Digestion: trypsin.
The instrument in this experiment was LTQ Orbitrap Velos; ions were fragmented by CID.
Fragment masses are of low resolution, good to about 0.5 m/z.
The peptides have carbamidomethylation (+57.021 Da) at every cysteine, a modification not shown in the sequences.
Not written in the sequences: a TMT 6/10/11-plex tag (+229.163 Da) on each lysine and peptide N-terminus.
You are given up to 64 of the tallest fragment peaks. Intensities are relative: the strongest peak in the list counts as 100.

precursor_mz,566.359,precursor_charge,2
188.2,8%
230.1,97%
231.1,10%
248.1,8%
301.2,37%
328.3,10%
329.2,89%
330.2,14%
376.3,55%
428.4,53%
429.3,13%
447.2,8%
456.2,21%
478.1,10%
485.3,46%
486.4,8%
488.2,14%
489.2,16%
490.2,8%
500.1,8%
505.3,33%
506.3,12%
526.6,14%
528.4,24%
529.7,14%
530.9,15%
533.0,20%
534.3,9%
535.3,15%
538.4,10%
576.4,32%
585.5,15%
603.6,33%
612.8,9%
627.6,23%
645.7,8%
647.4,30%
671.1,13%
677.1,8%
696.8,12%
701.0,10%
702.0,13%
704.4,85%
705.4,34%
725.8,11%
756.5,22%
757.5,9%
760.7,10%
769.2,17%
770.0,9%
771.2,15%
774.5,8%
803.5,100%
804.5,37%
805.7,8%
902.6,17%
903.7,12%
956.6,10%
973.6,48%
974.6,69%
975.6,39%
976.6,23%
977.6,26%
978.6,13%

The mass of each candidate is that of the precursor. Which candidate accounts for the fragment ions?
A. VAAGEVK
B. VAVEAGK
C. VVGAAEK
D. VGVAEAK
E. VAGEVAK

It's C: VVGAAEK.

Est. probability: 0.99
Identified fragments: 301.2 = a1 | 329.2 = b1 | 376.3 = y1 | 428.4 = b2 | 429.3 = b2 isotope | 485.3 = b3 | 486.4 = b3 isotope | 505.3 = y2 | 506.3 = y2 isotope | 528.4 = a4 | 538.4 = b4-H2O | 576.4 = y3 | 647.4 = y4 | 704.4 = y5 | 705.4 = y5 isotope | 756.5 = b6 | 757.5 = b6 isotope | 803.5 = y6 | 804.5 = y6 isotope